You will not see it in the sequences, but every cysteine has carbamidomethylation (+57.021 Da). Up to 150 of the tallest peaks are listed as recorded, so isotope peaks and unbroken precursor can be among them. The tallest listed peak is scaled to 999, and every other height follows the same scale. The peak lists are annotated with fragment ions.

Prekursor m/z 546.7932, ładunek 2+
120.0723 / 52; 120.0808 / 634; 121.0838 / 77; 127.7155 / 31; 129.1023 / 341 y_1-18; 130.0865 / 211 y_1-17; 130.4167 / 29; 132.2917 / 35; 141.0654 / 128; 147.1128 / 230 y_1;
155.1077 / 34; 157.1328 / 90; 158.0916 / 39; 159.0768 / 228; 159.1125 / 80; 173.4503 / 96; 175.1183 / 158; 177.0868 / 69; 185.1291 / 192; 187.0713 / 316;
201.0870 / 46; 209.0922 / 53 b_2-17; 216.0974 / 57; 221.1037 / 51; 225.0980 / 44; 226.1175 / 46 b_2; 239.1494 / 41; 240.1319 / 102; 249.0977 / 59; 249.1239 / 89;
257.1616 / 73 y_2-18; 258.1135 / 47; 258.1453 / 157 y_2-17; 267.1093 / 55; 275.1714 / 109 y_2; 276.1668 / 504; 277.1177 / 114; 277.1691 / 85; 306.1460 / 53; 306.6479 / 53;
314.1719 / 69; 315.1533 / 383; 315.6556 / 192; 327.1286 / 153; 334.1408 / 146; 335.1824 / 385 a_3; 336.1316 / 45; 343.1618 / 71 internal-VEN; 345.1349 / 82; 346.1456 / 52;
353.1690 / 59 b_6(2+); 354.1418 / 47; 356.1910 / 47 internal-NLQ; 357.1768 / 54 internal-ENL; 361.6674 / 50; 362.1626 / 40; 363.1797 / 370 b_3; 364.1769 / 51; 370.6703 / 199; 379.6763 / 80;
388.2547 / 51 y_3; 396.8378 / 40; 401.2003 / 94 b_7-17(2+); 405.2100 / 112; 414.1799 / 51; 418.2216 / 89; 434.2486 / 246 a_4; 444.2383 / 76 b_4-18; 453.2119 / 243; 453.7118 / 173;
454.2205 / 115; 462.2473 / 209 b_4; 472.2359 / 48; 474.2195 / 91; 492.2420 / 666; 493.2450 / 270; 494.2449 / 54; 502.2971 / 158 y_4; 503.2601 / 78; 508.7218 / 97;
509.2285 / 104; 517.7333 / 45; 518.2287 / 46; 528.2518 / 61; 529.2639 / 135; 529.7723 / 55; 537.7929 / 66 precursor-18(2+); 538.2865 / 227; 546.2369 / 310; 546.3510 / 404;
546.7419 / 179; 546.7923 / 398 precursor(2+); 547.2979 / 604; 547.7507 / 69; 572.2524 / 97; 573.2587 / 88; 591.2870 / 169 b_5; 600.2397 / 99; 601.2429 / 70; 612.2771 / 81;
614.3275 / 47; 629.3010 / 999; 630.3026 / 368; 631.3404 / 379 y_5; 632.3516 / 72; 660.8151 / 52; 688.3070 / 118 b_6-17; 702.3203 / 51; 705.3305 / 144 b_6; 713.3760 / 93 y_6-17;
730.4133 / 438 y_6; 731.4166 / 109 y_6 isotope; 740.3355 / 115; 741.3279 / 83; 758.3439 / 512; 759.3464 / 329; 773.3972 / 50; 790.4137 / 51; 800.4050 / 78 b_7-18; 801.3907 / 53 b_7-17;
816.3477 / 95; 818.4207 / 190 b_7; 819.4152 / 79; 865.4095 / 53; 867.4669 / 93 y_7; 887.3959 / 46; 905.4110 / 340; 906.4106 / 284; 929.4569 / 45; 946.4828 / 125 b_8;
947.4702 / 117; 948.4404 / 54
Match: KN[-17.0265]HVENLQK - 75%
Observed mass: 1091.572 Da

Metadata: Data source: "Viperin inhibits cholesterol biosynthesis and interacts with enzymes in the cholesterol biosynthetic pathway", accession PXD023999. Species of origin: Homo sapiens. Peptides were produced with trypsin as the protease. The peptide ions were fragmented by HCD; the mass spectrometer was Orbitrap Fusion.